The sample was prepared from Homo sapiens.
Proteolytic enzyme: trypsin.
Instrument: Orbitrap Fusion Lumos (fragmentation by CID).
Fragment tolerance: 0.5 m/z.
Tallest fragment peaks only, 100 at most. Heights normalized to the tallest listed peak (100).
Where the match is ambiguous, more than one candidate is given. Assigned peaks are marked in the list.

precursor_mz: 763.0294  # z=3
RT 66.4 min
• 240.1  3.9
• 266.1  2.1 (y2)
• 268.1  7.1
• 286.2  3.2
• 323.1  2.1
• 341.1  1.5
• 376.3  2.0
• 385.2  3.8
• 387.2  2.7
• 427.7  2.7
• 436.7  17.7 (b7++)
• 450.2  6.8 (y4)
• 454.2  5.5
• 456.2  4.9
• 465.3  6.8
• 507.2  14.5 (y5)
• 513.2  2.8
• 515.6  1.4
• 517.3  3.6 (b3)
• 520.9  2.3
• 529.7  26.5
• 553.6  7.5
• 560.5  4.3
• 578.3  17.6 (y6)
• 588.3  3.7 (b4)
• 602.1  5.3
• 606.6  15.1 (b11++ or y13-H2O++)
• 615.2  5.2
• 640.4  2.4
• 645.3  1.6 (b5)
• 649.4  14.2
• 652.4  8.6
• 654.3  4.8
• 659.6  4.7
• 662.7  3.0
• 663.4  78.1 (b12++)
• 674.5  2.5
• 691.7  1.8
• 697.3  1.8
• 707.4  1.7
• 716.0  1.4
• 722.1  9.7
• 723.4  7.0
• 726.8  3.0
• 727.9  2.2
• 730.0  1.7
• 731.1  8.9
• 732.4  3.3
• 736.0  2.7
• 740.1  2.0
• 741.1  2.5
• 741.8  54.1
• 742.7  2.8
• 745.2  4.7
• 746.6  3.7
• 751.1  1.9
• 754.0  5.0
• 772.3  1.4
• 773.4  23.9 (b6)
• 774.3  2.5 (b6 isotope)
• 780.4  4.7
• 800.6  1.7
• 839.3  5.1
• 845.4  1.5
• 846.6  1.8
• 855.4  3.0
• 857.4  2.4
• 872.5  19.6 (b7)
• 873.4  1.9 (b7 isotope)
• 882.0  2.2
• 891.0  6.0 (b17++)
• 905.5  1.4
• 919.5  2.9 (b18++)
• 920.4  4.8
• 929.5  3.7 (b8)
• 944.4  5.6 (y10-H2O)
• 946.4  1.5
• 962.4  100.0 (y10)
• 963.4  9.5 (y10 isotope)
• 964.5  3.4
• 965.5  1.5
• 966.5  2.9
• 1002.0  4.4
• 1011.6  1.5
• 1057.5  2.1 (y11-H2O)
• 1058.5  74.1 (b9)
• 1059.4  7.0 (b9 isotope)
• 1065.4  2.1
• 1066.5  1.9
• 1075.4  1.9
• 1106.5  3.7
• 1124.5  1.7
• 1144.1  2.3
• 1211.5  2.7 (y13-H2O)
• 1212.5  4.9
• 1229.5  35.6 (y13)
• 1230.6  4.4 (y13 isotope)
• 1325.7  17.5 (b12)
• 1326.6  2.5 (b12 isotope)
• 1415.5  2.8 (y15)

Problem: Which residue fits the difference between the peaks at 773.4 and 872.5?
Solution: The gap amounts to 99.1; the matching residue is valine (V) at residue mass 99.1.

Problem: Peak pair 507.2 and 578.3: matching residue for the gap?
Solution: The difference is 71.1, which corresponds to alanine (A), residue mass 71.0.

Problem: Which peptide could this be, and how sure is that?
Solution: [TMT6plex]-GTEAGQVGEPGIPTGEAGPSC[Carbamidomethyl]S, probability 99%

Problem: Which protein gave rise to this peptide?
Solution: Protein phosphatase 1G (PPM1G, O15355), residues 221 to 242.

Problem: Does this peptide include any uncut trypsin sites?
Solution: No missed sites.

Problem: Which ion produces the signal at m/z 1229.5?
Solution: m/z 1229.5 corresponds to y13, i.e. the last 13 residues (PGIPTGEAGPSCS), charge 1+.

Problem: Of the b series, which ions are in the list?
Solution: b3, b4, b5, b6, b7, b8, b9, b12, b17 and b18.